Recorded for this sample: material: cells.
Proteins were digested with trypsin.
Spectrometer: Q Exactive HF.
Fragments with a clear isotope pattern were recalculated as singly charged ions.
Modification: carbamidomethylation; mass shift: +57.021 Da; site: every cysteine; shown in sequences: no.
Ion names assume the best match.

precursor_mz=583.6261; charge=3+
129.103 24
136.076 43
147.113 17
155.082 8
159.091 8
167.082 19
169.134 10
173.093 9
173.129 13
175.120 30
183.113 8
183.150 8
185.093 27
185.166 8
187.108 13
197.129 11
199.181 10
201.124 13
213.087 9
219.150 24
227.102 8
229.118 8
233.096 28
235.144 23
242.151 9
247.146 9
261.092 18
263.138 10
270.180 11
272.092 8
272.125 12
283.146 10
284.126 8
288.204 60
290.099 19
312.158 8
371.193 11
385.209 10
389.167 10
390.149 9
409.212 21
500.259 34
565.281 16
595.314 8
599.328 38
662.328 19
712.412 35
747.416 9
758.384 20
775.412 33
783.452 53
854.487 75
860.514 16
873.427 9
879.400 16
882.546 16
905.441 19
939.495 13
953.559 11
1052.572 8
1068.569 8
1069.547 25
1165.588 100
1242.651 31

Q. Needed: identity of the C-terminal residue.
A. Residue: arginine (R).

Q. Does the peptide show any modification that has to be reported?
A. No, nothing to report.

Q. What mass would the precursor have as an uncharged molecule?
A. The value is 1747.856 Da, the product of (m/z − 1.00728) and 3.

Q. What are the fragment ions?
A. y1 = 175.120 | a2 = 233.096 | int. VAA = 242.151 | b2 = 261.092 | int. SSD = 290.099 | int. VSSD = 389.167 | b3-H2O = 390.149 | y4 = 500.259 | y5 = 599.328 | y6 = 712.412 | y7 = 783.452 | y8 = 854.487 | y9 = 953.559 | y12 = 1242.651

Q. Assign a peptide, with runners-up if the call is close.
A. EMFVSSDVAALVSHTR
Match confidence: 99%

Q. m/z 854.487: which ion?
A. Ion: y8. m/z: 854.487. Corresponds to the last 8 residues (AALVSHTR), charge 1+.

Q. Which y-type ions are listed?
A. y1, y4, y5, y6, y7, y8, y9 and y12.

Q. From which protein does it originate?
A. Glutamine--fructose-6-phosphate aminotransferase [isomerizing] (glmS4, A0ABY3Z5U5), residues 191 to 206.